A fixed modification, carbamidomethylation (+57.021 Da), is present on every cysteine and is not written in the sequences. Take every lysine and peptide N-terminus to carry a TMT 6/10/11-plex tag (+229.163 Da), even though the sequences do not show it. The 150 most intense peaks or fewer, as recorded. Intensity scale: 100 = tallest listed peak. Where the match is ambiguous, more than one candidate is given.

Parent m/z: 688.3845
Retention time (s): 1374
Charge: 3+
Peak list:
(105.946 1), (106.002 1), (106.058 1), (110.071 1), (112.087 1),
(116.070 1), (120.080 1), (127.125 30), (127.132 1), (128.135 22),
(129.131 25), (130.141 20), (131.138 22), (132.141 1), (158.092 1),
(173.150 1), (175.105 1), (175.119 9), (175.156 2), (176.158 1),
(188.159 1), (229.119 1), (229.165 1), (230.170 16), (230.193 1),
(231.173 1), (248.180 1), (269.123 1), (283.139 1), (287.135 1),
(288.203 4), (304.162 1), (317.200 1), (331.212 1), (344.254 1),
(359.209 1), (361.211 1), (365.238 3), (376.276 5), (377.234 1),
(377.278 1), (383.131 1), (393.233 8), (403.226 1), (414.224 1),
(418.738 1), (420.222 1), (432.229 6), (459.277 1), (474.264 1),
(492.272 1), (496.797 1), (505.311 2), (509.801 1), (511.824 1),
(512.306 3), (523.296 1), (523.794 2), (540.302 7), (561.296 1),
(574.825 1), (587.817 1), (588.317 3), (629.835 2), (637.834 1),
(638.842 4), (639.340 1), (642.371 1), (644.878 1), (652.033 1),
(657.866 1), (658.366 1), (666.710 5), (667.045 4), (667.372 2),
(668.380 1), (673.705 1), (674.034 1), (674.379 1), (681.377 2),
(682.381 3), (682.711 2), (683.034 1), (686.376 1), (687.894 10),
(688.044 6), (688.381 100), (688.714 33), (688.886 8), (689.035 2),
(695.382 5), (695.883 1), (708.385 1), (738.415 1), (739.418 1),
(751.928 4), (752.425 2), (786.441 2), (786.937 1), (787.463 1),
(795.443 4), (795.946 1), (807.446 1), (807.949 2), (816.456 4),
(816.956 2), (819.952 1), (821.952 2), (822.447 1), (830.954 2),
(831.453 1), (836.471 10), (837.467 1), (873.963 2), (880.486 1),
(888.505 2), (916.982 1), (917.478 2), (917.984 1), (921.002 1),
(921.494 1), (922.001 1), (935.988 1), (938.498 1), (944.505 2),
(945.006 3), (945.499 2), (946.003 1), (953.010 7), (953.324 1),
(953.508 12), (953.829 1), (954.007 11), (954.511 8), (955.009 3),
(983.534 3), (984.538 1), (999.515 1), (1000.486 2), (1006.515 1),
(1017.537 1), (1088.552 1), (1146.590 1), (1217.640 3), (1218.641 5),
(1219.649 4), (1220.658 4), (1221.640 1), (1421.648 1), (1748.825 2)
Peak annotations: 175.119 = y1; 304.162 = y2; 403.226 = y3; 474.264 = y4; 561.296 = y5; 674.379 = y6; 787.463 = y7; 888.505 = y8; 1017.537 = y9; 1146.590 = y10; 816.456 = y12^2; 873.963 = y13^2; 317.200 = b1; 432.229 = b2; 459.277 = b4^2; 523.794 = b5^2; 588.317 = b6^2; 638.842 = b7^2; 695.382 = b8^2; 751.928 = b9^2; 795.443 = b10^2; 830.954 = b11^2; 880.486 = b12^2; 945.006 = b13^2; 158.092 = y1-NH3; 287.135 = y2-NH3; 229.119 = y4-NH3^2; 807.446 = y12-H2O^2; 807.949 = y12-NH3^2; 414.224 = b2-H2O; 629.835 = b7-H2O^2; 686.376 = b8-H2O^2; 786.441 = b10-H2O^2; 821.952 = b11-H2O^2; 935.988 = b13-H2O^2; 682.381 = p-H2O^3; 688.381 = p^3; 112.087 = imm R-NH3; 230.170 = tag ion; 127.125 = reporter; 127.132 = reporter; 128.135 = reporter; 129.131 = reporter; 130.141 = reporter; 131.138 = reporter; 132.141 = reporter iso1; 231.173 = tag ion iso1; 639.340 = b7^2 iso1; 682.711 = p-H2O^3 iso1; 688.714 = p^3 iso1; 695.883 = b8^2 iso1; 752.425 = b9^2 iso1; 786.937 = b10-H2O^2 iso1; 795.946 = b10^2 iso1; 816.956 = y12^2 iso1; 822.447 = b11-H2O^2 iso1; 831.453 = b11^2 iso1
Matches:
  SDQKEETLLSAVER 0.99
PTMs: only the fixed ones
Elemental formula: C82[13C]8H153N21[15N]2O31
Protein: Mitochondrial import inner membrane translocase subunit Tim21 (TIMM21, A0A8V0X1C0)
Location: 170-183
Organism: Gallus gallus
Precursor neutral mass: 2062.132 Da

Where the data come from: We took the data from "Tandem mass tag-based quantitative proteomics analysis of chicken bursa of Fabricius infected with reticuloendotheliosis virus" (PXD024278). The sample analysed here came from Gallus gallus. Experimental condition: strain: specific-pathogen-free chicken; material: bursa of Fabricius; fraction: 5. The digestion used trypsin. Precursors were fragmented using HCD; instrument: Q Exactive Plus.